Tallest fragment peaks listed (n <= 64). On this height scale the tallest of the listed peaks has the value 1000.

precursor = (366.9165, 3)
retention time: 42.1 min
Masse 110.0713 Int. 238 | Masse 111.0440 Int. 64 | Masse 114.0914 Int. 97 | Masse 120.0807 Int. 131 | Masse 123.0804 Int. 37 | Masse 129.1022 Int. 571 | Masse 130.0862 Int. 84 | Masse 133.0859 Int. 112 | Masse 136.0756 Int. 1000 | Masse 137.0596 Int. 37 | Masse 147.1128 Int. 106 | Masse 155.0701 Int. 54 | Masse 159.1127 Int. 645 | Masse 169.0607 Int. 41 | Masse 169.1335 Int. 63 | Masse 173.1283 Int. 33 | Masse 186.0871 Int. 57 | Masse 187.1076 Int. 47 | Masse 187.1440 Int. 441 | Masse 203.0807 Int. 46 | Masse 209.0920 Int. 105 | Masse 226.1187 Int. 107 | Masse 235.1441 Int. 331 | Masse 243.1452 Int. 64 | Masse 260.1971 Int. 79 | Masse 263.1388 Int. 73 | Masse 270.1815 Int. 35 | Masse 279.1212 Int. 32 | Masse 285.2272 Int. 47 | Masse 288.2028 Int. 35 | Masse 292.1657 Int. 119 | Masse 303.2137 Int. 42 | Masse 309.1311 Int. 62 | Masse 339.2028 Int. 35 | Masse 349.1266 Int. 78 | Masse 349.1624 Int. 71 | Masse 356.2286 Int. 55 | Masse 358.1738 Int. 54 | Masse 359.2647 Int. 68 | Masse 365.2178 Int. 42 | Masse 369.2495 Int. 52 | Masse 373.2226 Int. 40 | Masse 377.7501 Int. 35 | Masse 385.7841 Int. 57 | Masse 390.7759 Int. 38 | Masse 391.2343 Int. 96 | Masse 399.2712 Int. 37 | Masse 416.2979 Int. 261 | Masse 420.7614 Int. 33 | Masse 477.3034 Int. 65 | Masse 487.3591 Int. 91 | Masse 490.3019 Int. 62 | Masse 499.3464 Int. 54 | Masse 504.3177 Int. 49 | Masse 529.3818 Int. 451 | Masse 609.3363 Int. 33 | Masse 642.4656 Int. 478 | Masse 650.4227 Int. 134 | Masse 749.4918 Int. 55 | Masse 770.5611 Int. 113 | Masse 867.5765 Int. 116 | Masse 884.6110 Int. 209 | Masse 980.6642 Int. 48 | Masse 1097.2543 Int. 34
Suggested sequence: TLNKLIKRL (confidence 0.99)
Elemental formula: C50H95N15O12 | Monoisotopic mass: 1097.7285 Da | Explained intensity: 30% | Cleavages seen: 7 of 8 | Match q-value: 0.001 | Protein match: Protein OS-9 (OS9, Q13438) | Protein positions: 496-504 | Order taken from the database: R8-L9
Fragment matches: y(2) +RL (288.2028); y(3) +K (416.2979); y(4) +I (529.3818); y(5) +L (642.4656); y(6) +K (770.5611); y(6)^2 (385.7841); y(7) +N (884.6110); y(8)^2 +L (499.3464); y(1)-H2O (114.0914); y(3)-NH3 (399.2712); y(7)-NH3 (867.5765); y(8)-NH3 (980.6642); a(2) (187.1440); int(LNK) (356.2286)
Probable second peptide in the scan: SVYVYKVLK, charge 3, m/z 366.89; its peaks: y(1) (147.1128); b(2) (187.1076); y(2) (260.1971); y(3) (359.2647); y(4) (487.3591); y(5) (650.4227); y(6) (749.4918)

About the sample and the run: The biological source of the sample is Homo sapiens. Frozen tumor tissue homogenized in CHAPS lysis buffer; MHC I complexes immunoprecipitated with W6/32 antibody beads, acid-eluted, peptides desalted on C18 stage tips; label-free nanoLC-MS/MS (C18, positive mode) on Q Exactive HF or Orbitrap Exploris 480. Sample conditions: material: lung tumor tissue; clinical group: non-small cell lung carcinoma; extract: MHC class I immunoprecipitation (W6/32), eluted peptides. Enzyme field: none; sample not digested.